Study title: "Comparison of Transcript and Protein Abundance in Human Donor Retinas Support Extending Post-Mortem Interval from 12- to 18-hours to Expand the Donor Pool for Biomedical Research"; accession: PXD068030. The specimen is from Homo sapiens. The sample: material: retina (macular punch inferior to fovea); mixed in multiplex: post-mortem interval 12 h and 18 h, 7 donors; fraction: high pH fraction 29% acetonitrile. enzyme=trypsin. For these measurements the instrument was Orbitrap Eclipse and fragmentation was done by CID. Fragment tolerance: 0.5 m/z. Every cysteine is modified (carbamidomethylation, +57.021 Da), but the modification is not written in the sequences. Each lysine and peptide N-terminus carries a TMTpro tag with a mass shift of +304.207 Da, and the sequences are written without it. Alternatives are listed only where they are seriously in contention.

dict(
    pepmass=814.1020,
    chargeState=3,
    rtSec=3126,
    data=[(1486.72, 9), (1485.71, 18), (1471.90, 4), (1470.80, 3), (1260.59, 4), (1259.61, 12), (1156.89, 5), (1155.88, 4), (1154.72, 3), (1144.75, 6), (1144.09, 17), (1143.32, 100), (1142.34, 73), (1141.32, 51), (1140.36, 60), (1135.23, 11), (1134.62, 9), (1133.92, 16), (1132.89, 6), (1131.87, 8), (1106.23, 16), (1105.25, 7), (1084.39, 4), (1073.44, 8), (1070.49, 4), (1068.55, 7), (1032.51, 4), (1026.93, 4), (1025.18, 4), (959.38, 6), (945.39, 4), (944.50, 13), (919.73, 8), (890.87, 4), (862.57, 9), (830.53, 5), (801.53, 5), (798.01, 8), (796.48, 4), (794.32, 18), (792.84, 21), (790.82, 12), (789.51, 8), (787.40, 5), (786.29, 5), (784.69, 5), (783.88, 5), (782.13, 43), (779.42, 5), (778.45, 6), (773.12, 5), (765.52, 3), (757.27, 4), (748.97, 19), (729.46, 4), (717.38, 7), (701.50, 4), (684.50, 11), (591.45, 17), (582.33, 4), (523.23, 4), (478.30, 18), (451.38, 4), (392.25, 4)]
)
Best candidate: SMKPEWENLNQSNVR
Confidence: 0.99
Modified residues: only the fixed ones
Molecular formula: C93[13C]14H172N26[15N]4O32S
Backbone bonds with an ion: 10 of 14
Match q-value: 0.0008
Protein match: Solute carrier family 12 member 5 (SLC12A5, Q9H2X9)
Taxon: Homo sapiens
Observed mass: 2439.284 Da
Specificity: one end was not made by the enzyme
Labelled peaks: 392.25 [b1]; 478.30 [b3^2]; 523.23 [b2]; 591.45 [b5^2]; 684.50 [b6^2]; 717.38 [y6]; 748.97 [b7^2]; 830.53 [y7]; 862.57 [b9^2]; 919.73 [b10^2]; 944.50 [y8]; 945.39 [y8+i]; 1025.18 [y14^2]; 1073.44 [y9]; 1133.92 [b14^2]; 1259.61 [y10]; 1260.59 [y10+i]; 1485.71 [y12]; 1486.72 [y12+i]